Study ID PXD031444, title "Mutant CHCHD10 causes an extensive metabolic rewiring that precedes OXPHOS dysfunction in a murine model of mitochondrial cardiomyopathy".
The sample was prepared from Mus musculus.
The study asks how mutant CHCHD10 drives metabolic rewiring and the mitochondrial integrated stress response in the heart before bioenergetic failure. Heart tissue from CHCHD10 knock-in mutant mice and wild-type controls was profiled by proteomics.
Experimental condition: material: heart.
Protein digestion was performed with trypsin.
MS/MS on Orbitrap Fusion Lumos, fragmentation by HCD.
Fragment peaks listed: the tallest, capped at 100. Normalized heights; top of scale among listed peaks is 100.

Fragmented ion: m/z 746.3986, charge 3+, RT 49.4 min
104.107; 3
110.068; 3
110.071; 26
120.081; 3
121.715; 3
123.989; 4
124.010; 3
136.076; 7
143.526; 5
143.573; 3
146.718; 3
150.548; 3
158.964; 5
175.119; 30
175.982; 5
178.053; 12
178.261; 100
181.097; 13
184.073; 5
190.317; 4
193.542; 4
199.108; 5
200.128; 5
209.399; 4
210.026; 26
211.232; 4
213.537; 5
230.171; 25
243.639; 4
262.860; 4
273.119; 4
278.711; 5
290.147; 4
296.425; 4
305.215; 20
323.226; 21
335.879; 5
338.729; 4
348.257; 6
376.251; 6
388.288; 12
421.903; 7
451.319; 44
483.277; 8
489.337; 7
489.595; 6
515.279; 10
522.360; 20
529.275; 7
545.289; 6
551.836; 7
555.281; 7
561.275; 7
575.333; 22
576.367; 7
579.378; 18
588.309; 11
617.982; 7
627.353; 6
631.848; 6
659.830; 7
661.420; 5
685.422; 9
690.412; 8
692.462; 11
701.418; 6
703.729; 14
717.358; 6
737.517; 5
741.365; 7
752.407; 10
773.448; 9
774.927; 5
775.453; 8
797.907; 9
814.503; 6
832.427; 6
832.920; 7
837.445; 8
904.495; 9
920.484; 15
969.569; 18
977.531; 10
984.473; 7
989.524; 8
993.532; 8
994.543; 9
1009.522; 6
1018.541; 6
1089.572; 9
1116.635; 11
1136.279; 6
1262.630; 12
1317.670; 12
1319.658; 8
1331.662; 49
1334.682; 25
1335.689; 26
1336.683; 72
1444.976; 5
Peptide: (+304.21)-ALSNM(+15.99)M(+15.99)HFGGYIQK(+304.21)
Match probability: 0.99
Modified residues: a TMTpro tag on the N-terminus, oxidation on M5, oxidation on M6 and a TMTpro tag on K14; Error: +4.9 ppm; Intensity explained: 22%; Taxon: Mus musculus; Observed mass: 2236.174 Da; Residues the ladder does not order: G9-Y11
Interpreted peaks: y1 at 451.319 | y2 at 579.378 | y3 at 692.462 | y6 at 969.569 | y7 at 1116.635 | y8^2 at 627.353 | b1 at 376.251 | b2 at 489.337 | b3 at 576.367 | b4 at 690.412 | b5 at 837.445 | b6 at 984.473 | b7^2 at 561.275 | b5-64 at 773.448 | b6-64 at 920.484 | a1 at 348.257 | H immonium at 110.071 | F immonium at 120.081 | Y immonium at 136.076 | whole tag at 305.215